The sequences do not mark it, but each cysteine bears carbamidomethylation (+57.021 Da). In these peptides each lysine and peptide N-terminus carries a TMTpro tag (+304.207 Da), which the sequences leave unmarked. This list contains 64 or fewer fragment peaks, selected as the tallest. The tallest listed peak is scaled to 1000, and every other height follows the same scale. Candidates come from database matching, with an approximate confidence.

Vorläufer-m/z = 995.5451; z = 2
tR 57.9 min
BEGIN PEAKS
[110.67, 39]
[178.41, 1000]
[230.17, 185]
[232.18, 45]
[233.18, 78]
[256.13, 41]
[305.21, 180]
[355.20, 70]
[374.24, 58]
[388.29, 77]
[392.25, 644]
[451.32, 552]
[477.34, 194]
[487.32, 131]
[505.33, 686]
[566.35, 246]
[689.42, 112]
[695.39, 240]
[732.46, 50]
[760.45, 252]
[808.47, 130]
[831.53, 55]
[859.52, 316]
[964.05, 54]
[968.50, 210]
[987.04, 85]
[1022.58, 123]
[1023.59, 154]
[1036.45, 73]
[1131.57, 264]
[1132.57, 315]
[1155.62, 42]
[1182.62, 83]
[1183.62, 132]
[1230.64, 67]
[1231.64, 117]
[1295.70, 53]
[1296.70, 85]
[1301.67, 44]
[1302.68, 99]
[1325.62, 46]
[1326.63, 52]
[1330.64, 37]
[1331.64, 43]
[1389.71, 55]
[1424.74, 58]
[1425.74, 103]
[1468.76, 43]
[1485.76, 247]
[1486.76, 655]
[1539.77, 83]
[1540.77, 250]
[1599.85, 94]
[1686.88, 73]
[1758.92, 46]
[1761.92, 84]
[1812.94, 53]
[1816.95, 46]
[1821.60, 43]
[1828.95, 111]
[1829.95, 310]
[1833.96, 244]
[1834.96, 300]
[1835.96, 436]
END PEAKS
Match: SLPSAVYCIEDK
How sure: very strong
Runners-up: none found
Molecular formula: C76[13C]14H146N16[15N]4O27S | Calculated mass: 1989.0738 Da | Error: +0.9 ppm | Backbone bonds with an ion: 10 of 11 | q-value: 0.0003 | Protein's organism: Homo sapiens | Precursor neutral mass: 1989.076 Da | Order not fixed by the main ion series: P3-S4
Peak annotations: [(256.13, "internal PSA"), (305.21, "cleaved tag"), (355.20, "internal PSAV"), (392.25, "b1"), (451.32, "y1"), (477.34, "a2"), (487.32, "b2-H2O"), (505.33, "b2"), (566.35, "y2"), (689.42, "b4"), (695.39, "y3"), (732.46, "a5"), (760.45, "b5"), (808.47, "y4"), (831.53, "a6"), (859.52, "b6"), (968.50, "y5"), (1022.58, "b7"), (1023.59, "b7 M+1"), (1131.57, "y6"), (1132.57, "y6 M+1"), (1182.62, "b8"), (1230.64, "y7"), (1295.70, "b9"), (1301.67, "y8"), (1424.74, "b10"), (1485.76, "y10"), (1539.77, "b11")]

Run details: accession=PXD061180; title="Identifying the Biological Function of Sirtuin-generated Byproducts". Organism: Homo sapiens. Sample details: strain: HCT116; material: cell lysate; extract: soluble fraction after 48-58 °C heat gradient; multiplexed treatments: water control, O-acetyl-ADP-ribose, ADP-ribose, nicotinamide, NAD, AMP (1 mM each). Protein digestion was performed with trypsin. Data were collected with HCD fragmentation on Orbitrap Fusion Lumos.